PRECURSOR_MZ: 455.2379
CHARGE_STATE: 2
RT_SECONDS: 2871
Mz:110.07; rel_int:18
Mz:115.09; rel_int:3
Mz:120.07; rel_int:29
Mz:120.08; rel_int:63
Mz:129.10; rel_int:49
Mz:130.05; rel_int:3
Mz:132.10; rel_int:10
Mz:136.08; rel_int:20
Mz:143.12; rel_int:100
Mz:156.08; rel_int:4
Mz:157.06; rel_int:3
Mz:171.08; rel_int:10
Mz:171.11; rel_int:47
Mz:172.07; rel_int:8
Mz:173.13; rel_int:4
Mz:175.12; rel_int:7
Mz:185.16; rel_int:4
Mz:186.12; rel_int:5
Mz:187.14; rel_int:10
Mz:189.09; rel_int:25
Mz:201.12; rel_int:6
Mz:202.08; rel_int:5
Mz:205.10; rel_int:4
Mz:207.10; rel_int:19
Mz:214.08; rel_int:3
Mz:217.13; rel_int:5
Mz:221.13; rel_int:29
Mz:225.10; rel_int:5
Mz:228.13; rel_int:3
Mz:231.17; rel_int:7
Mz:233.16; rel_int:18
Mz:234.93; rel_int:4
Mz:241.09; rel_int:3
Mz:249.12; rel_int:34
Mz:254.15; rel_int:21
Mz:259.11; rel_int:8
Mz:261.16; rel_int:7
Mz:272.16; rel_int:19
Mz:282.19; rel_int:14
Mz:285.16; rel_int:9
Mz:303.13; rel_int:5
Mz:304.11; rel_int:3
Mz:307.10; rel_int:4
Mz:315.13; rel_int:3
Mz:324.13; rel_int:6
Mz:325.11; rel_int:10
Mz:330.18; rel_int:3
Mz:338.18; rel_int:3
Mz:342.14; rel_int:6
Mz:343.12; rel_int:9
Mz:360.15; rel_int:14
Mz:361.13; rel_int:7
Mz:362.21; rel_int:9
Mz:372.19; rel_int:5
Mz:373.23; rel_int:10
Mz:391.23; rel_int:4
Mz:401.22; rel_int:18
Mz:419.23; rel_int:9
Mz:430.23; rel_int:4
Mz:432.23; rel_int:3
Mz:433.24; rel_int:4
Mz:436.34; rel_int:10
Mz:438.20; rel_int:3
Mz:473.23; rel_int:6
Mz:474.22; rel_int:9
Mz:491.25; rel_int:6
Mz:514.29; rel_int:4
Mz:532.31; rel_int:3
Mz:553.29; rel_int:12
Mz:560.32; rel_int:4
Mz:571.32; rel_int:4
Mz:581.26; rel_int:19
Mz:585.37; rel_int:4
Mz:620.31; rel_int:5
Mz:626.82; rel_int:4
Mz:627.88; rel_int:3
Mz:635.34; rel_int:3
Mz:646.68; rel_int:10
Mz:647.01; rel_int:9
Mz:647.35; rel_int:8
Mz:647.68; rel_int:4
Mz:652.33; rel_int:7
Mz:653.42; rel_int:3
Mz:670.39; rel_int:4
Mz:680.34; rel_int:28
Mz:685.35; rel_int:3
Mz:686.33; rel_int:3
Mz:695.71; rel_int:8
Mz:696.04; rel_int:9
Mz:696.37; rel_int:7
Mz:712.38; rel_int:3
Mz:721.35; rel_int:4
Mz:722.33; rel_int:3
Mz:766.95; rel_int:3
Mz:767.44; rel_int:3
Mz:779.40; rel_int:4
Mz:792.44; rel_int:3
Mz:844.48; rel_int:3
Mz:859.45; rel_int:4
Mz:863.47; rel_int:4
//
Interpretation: AVTFIGNST (confidence 99%)
Chemical formula: C40H64N10O14 | Matched intensity: 55% | Backbone bonds with an ion: 6 of 8 | Source protein: Tubulin beta chain (TUBB, P07437) | Protein's organism: Homo sapiens | Measured neutral mass: 908.461 Da | Residues whose order the peaks leave open: A1-V2, G6-N7
What each peak is: 120.07 y_1; 120.08 imm(F); 143.12 a_2; 171.11 b_2; 172.07 internal-GN; 173.13 internal-VT-CO; 189.09 y_2-H2O; 201.12 internal-VT; 202.08 internal-NS; 207.10 y_2; 221.13 internal-TF-CO; 233.16 internal-FI-CO; 241.09 internal-GNS-H2O; 249.12 internal-TF; 254.15 b_3-H2O; 259.11 internal-GNS; 261.16 internal-FI; 272.16 b_3; 285.16 internal-IGN; 303.13 y_3-H2O; 304.11 y_3-NH3; 360.15 y_4-H2O; 361.13 y_4-NH3; 362.21 internal-TFI; 372.19 internal-IGNS; 391.23 a_4; 401.22 b_4-H2O; 419.23 b_4; 432.23 internal-FIGN; 473.23 y_5-H2O; 474.22 y_5-NH3; 491.25 y_5; 532.31 b_5; 620.31 y_6-H2O; 721.35 y_7-H2O; 722.33 y_7-NH3

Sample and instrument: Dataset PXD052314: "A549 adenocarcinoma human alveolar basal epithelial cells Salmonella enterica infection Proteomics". Species in the dataset: Escherichia coli and Homo sapiens. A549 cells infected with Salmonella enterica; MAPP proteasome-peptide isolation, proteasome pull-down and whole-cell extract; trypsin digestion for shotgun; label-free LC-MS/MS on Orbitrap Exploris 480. Conditions of this sample: strain: A549; material: cells. Was there a digestion step? No, the peptides were measured without protease treatment. Note that the data were acquired on Orbitrap Exploris 480 with HCD fragmentation.